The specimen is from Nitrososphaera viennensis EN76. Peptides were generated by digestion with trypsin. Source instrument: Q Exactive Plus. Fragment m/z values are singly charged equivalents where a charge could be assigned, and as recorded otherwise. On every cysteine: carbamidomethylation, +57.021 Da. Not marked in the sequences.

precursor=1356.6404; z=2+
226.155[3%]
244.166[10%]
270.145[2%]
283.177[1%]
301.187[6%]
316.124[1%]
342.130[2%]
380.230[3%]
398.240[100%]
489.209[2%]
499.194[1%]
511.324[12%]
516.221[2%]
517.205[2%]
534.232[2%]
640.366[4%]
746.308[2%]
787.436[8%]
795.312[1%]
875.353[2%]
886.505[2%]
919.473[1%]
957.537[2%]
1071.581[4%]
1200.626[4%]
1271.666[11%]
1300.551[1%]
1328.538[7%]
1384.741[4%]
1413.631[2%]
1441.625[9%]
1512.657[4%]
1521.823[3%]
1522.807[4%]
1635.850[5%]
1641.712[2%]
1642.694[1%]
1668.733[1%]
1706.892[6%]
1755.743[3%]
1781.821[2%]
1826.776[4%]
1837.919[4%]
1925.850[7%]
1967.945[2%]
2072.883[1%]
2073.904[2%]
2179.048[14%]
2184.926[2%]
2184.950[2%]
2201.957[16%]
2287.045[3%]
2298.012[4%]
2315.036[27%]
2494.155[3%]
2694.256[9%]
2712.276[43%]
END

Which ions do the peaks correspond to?
226.16 y2-H2O | 244.17 y2 | 283.18 y3-H2O | 301.19 y3 | 316.12 internal GSGN | 342.13 internal PDE | 380.23 y4-H2O | 398.24 y4 | 511.32 y5 | 516.22 b6-H2O | 517.21 b6-NH3 | 534.23 b6 | 640.37 y6 | 746.31 b8 | 787.44 y7 | 875.35 b9 | 886.51 y8 | 919.47 y17(2+) | 957.54 y9 | 1071.58 y10 | 1200.63 y11 | 1271.67 y12 | 1328.54 b13 | 1384.74 y13 | 1441.63 b14 | 1512.66 b15 | 1521.82 y14 | 1635.85 y15 | 1641.71 b16 | 1706.89 y16 | 1755.74 b17 | 1826.78 b18 | 1837.92 y17 | 1925.85 b19 | 2179.05 y20 | 2184.93 b21-NH3 | 2201.96 b21 | 2287.05 a22 | 2298.01 b22-NH3 | 2315.04 b22 | 2494.16 y24 | 2712.28 precursor

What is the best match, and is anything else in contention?
  AFGSGNPDEMANHLAENAVFEIPGPK, near certain